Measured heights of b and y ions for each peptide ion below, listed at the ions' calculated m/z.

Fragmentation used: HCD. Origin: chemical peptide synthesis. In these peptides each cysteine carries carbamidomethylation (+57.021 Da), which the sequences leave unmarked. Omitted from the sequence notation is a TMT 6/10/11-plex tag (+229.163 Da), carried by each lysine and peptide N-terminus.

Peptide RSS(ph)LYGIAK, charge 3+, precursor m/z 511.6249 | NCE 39
193.639 90 b1(2+)
224.160 20 y2(2+)
237.155 90 b2(2+)
320.654 110 b3(2+)
376.276 999 y1
377.197 20 b4(2+)
386.271 40 b1
447.313 849 y2
458.728 40 b5(2+)
473.303 70 b2
487.239 60 b6(2+)
543.781 10 b7(2+)
560.397 140 y3
617.418 450 y4
780.482 140 y5
893.566 50 y6

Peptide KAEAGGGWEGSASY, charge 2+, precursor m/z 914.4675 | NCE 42
182.081 569 y1
269.113 400 y2
340.150 10 y3
515.308 999 b7(2+)
587.428 490 b1
608.348 330 b8(2+)
658.465 170 b2
672.869 260 b9(2+)
701.380 220 b10(2+)
744.896 30 b11(2+)
787.508 290 b3
858.545 110 b4
915.566 100 b5
972.588 130 b6
1029.609 300 b7
1215.689 40 b8
1344.731 20 b9

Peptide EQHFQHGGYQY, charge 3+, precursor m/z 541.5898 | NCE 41
182.081 410 y1
312.669 320 b3(2+)
359.213 290 b1
386.203 200 b4(2+)
450.232 470 b5(2+)
487.271 709 b2
518.762 170 b6(2+)
547.272 390 b7(2+)
575.783 460 b8(2+)
624.330 999 b3
657.315 30 b9(2+)
771.399 669 b4
899.457 679 b5

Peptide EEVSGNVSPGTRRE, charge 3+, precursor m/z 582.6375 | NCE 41
358.196 149 y6(2+)
359.213 149 b1
401.712 106 y7(2+)
451.246 53 y8(2+)
460.263 85 y3
488.255 383 b2
508.268 53 y9(2+)
580.294 74 y11(2+)
587.324 414 b3
629.829 223 y12(2+)
674.356 308 b4
694.350 128 y13(2+)
715.385 181 y6
731.377 584 b5
802.417 74 y7
845.420 999 b6
944.489 85 b7

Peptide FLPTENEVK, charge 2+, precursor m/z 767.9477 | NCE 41
376.276 300 y1
377.239 999 b1
475.344 180 y2
490.323 330 b2
587.375 10 b3
604.387 70 y3
688.423 20 b4
718.430 90 y4
817.466 40 b5
847.472 40 y5
931.509 30 b6
948.520 30 y6
1045.573 120 y7
1060.551 30 b7
1158.657 20 y8
1159.620 10 b8

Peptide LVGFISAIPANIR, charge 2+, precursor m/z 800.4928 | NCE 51
175.119 490 y1
288.203 90 y2
343.254 999 b1
402.246 30 y3
442.323 320 b2
473.283 30 y4
499.344 529 b3
570.336 140 y5
646.413 460 b4
683.420 20 y6
754.457 20 y7
759.497 120 b5
841.489 20 y8
846.529 110 b6
917.566 20 b7

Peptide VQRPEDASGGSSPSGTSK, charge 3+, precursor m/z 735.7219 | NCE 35
307.203 80 b3(2+)
376.276 260 y1
403.234 400 y6(2+)
420.250 100 b5(2+)
463.308 430 y2
477.764 979 b6(2+)
513.282 130 b7(2+)
556.799 150 b8(2+)
564.355 240 y3
585.309 150 b9(2+)
613.398 140 b3
613.820 250 b10(2+)
621.377 599 y4
657.336 280 b11(2+)
700.852 210 b12(2+)
708.409 729 y5
805.462 999 y6
839.494 60 b5
892.494 160 y7
954.521 270 b6
979.526 60 y8
1036.547 70 y9
1093.569 80 y10
1112.590 40 b8
1169.611 50 b9
1226.633 100 b10
1251.638 90 y12
1313.665 130 b11
1400.697 160 b12

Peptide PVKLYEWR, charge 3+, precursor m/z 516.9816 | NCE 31
175.119 120 y1
361.198 549 y2
392.278 40 b3(2+)
448.820 70 b4(2+)
530.352 130 b5(2+)
562.327 20 y6(2+)
594.873 999 b6(2+)
611.861 20 y7(2+)
653.304 10 y4
687.913 100 b7(2+)
766.388 20 y5

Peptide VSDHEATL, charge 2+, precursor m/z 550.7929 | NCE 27
132.102 10 y1
233.150 80 y2
304.187 20 y3
334.682 140 b4(2+)
399.203 629 b5(2+)
433.229 20 y4
434.722 999 b6(2+)
485.246 579 b7(2+)
531.298 70 b3
668.357 110 b4
797.399 70 b5
868.436 50 b6

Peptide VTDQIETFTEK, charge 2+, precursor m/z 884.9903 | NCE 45
329.239 500 b1
376.276 470 y1
430.286 180 b2
505.318 130 y2
545.313 999 b3
606.366 130 y3
673.372 440 b4
753.434 50 y4
786.456 100 b5
854.482 30 y5
915.498 90 b6
983.525 20 y6
1016.546 30 b7

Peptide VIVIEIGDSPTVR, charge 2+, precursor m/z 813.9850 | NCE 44
175.119 470 y1
274.187 90 y2
329.239 959 b1
375.235 20 y3
442.323 679 b2
472.288 170 y4
541.391 490 b3
559.320 999 y5
654.475 200 b4
674.347 30 y6
731.368 40 y7
783.518 260 b5
844.452 100 y8
896.602 30 b6
953.623 10 b7
973.495 40 y9
1068.650 30 b8
1086.579 60 y10
1155.682 10 b9
1185.647 50 y11
1298.731 50 y12

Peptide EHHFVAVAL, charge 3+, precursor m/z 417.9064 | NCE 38
132.102 310 y1
203.139 90 y2
317.169 999 b3(2+)
359.213 70 b1
390.703 799 b4(2+)
440.237 320 b5(2+)
475.756 160 b6(2+)
496.272 579 b2
633.331 200 b3
780.399 10 b4